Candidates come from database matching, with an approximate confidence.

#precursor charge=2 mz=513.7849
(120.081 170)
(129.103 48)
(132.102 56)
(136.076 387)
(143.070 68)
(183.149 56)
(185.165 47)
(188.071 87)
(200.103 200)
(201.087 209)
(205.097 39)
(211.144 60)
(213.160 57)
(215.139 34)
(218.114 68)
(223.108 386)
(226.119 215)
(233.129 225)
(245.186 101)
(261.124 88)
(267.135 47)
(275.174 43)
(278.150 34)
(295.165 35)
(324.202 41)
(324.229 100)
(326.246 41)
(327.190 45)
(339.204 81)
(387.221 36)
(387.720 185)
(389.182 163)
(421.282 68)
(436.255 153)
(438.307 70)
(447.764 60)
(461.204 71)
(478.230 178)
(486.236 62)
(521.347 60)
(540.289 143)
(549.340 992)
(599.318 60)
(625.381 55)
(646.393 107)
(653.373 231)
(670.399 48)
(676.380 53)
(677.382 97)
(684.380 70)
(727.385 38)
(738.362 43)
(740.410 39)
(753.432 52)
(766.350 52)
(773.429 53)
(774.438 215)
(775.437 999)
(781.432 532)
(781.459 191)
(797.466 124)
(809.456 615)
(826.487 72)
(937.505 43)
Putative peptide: LPLPQPYQA
How sure: confident
Elemental formula: C49H75N11O13 | Precursor error: +0.6 ppm | Explained intensity: 42% | Protein: RNA-binding protein 10 (RBM10, P98175) | Position in protein: 270-278
Peaks accounted for: 218.114 y2; 478.230 y4; 211.144 b2; 324.229 b3; 421.282 b4; 549.340 b5; 646.393 b6; 809.456 b7; 200.103 y2-H2O; 201.087 y2-NH3; 461.204 y4-NH3; 183.149 a2; 521.347 a5; 781.459 a7; 339.204 int(LPQ); 389.182 int(QPY); 436.255 int(PLPQ); 486.236 int(PQPY); 136.076 immonium Y

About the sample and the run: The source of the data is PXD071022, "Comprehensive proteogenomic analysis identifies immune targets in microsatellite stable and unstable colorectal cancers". organism=Homo sapiens. Recorded for this sample: material: primary tumor tissue (colon); clinical group: colorectal adenocarcinoma; extract: HLA class I peptides (W6/32 immunoprecipitation). Digestion: none; peptides measured without protease treatment. These spectra were measured on Orbitrap Ascend.